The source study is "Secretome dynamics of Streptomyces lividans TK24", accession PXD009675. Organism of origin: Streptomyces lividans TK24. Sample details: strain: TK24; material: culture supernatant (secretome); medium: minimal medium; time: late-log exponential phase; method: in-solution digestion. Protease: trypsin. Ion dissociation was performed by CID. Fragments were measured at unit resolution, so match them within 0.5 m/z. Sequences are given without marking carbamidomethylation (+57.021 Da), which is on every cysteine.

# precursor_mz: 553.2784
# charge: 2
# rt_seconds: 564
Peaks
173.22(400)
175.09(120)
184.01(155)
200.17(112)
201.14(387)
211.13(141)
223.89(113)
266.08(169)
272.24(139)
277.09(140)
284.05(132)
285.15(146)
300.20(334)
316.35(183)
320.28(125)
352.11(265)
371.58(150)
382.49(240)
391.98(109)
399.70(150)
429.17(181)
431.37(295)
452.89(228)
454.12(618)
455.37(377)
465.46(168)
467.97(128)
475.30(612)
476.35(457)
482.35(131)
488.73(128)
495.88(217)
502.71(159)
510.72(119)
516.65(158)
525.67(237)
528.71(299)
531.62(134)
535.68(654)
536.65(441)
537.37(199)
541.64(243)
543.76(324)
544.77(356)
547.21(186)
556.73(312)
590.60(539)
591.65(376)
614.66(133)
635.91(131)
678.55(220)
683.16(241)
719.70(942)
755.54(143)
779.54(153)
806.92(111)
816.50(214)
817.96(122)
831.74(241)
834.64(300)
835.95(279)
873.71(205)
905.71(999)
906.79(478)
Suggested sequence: SLADEDKATR [firm, 98%]
PTMs: none; Elemental formula: C44H76N14O19; Explained intensity: 31%; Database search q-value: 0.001; From protein: Lipoprotein (SLIV_15080, A0ABN4DSK6); Protein's organism: Streptomyces lividans; Observed mass: 1104.542 Da; Residues whose order the peaks leave open: S1-L2, K7-R10
Explained peaks: a(2) = 173.22 | b(2) = 201.14 | b(3) = 272.24 | y(4) = 475.30 | b(5) = 516.65 | precursor-18(2+) = 544.77 | y(5) = 590.60 | y(6) = 719.70 | y(7) = 834.64 | y(8) = 905.71 | y(8) iso1 = 906.79